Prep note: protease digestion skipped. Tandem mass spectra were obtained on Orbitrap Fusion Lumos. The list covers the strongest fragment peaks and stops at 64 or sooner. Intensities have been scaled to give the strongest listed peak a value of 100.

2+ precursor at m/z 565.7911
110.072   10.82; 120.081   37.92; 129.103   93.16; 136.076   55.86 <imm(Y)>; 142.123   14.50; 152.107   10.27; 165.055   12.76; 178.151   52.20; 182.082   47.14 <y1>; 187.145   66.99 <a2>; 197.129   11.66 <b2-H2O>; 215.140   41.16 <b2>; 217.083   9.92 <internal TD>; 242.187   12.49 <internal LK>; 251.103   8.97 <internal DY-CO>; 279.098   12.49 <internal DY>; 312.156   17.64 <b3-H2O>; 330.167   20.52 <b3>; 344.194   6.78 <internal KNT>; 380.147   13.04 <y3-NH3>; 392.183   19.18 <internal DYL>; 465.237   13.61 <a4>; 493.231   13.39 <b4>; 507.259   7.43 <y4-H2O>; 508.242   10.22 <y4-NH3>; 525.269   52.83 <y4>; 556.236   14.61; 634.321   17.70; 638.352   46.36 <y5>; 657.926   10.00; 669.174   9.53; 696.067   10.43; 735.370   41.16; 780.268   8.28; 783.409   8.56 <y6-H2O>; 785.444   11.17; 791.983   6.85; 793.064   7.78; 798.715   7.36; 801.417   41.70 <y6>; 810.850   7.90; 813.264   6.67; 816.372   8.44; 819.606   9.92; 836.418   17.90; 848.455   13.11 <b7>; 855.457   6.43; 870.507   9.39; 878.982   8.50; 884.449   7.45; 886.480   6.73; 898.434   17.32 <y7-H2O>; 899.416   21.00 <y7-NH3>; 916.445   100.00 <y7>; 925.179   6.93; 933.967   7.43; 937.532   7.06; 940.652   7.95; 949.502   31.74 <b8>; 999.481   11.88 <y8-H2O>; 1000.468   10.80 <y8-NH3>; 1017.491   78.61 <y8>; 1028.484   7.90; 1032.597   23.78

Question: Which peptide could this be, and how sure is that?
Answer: LTDYLKNTY
Match confidence: confident, 99%
Next best: -

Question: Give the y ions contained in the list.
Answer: y1, y4, y5, y6, y7 and y8.

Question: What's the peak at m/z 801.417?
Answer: m/z 801.417 is due to y6, that is, the last 6 residues (YLKNTY), charge 1+.

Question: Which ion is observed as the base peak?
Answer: The signal at m/z 916.445 is annotated y7: the last 7 residues (DYLKNTY), charge 1+.

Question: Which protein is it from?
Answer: Dipeptidyl peptidase 4 (DPP4, P27487), residues 45 to 53.